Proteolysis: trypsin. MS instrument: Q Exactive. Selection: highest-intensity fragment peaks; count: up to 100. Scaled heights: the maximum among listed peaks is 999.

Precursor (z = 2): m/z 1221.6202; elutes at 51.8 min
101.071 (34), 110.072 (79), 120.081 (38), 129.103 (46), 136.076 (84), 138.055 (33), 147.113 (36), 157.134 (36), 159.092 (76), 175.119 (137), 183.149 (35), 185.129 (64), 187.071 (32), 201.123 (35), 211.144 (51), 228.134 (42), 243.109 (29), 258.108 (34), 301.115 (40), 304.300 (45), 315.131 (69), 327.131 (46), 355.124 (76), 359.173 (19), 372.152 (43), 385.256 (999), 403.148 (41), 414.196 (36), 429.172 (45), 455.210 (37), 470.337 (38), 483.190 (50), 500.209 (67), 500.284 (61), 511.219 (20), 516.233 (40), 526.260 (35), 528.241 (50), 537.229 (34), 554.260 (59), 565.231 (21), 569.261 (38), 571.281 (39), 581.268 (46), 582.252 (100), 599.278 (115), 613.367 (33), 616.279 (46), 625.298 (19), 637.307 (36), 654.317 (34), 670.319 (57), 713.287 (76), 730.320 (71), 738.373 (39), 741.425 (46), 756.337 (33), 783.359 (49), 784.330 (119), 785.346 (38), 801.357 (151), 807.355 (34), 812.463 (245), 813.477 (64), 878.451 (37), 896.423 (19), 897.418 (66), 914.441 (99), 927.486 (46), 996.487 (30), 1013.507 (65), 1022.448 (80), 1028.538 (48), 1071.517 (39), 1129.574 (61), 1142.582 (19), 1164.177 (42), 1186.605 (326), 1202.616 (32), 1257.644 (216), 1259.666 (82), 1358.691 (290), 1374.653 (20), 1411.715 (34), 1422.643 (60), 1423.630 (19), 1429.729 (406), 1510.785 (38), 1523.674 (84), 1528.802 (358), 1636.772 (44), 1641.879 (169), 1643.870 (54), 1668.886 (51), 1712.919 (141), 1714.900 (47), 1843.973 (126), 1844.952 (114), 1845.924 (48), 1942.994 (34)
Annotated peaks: [(175.119, "y1"), (385.256, "y3"), (500.284, "y4"), (613.367, "y5"), (741.425, "y7"), (812.463, "y8"), (927.486, "y9"), (1028.538, "y10"), (1186.605, "y12"), (1257.644, "y13"), (1358.691, "y14"), (1429.729, "y15"), (1528.802, "y16"), (1641.879, "y17"), (1712.919, "y18"), (1843.973, "y19"), (243.109, "b3"), (372.152, "b4"), (500.209, "b5"), (599.278, "b6"), (730.320, "b7"), (801.357, "b8"), (914.441, "b9"), (1013.507, "b10"), (1411.715, "y15-H2O"), (1510.785, "y16-H2O"), (355.124, "b4-NH3"), (581.268, "b6-H2O"), (582.252, "b6-NH3"), (713.287, "b7-NH3"), (784.330, "b8-NH3"), (896.423, "b9-H2O"), (897.418, "b9-NH3"), (996.487, "b10-NH3"), (571.281, "a6"), (157.134, "int AI-CO"), (183.149, "int PL-CO"), (185.129, "int AI"), (187.071, "int GE"), (211.144, "int PL"), (228.134, "int QV"), (258.108, "int EQ"), (301.115, "int NGE"), (315.131, "int GEQ"), (359.173, "int QVM"), (414.196, "int GEQV"), (429.172, "int NGEQ"), (101.071, "imm. Q")]
Candidate peptides:
- ANGEQVMAIVATAGTTDAGAIDPLR (confidence 0.99)
Theoretical neutral mass: 2441.2220 Da
Share of listed intensity explained: 70%
Residues whose order the peaks leave open: A1-G3, G14-T15, G19-A20, P23-L24